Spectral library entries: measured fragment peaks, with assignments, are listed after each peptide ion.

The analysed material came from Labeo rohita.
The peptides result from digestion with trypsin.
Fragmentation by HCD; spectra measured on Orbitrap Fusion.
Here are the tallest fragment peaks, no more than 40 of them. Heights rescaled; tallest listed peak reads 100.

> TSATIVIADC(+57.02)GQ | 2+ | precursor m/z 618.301
120.080 61
129.101 62
130.048 40 y1-NH3
133.042 27 imm(C(cam))
136.074 38
141.101 71
147.075 68 y1
147.111 44
159.090 66
169.096 34
173.480 49
175.117 36
187.070 42 y2-NH3
199.106 64
204.097 66 y2
227.101 65
238.117 28
242.111 35 b3-H2O
256.127 31
276.063 39 int(DC(+57.02))
343.159 100 b4-H2O
347.099 78 y3-NH3
361.169 41 b4
364.126 98 y3
438.231 28
456.242 74 b5-H2O
474.252 36 b5
479.153 34 y4
550.189 65 y5
555.309 50 b6-H2O
573.320 35 b6
612.831 36
663.272 48 y6
757.380 68
779.333 97
843.382 38
865.376 32
886.420 27
914.481 40
1014.523 27
Reliability: 0.99